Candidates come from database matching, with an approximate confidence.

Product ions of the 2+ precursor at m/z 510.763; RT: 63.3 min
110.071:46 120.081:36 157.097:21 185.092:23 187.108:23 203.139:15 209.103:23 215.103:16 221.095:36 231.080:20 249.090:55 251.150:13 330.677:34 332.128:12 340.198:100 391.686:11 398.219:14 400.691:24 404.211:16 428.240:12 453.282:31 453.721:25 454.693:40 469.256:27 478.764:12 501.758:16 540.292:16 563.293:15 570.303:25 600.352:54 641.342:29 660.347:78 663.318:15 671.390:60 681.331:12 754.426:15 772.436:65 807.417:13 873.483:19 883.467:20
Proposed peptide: M[Oxidation]TTAFIHAL
Chance of being right: 0.99
Calculated mass: 1019.5110 Da
Bond coverage: 7 of 8
Residues the ladder does not order: A8-L9
Marked peaks:
110.071 → imm. H
120.081 → imm. F
185.092 → b(2)-CH4SO
203.139 → y(2)
209.103 → internal HA
221.095 → a(2)
231.080 → b(2)-H2O
249.090 → b(2)
251.150 → internal IH
332.128 → b(3)-H2O
340.198 → y(3)
398.219 → internal FIH
400.691 → b(7)-H2O^2
428.240 → y(8)-H2O^2
453.282 → y(4)
469.256 → internal AFIH
478.764 → precursor-CH4SO^2
501.758 → precursor-H2O^2
600.352 → y(5)
663.318 → b(6)-H2O
671.390 → y(6)
681.331 → b(6)
754.426 → y(7)-H2O
772.436 → y(7)
873.483 → y(8)

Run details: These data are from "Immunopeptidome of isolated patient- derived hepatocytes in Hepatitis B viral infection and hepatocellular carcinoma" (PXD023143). The sample was prepared from Homo sapiens. Proteolytic digestion was not part of the sample preparation. Instrument and fragmentation method: Orbitrap Fusion Lumos, HCD.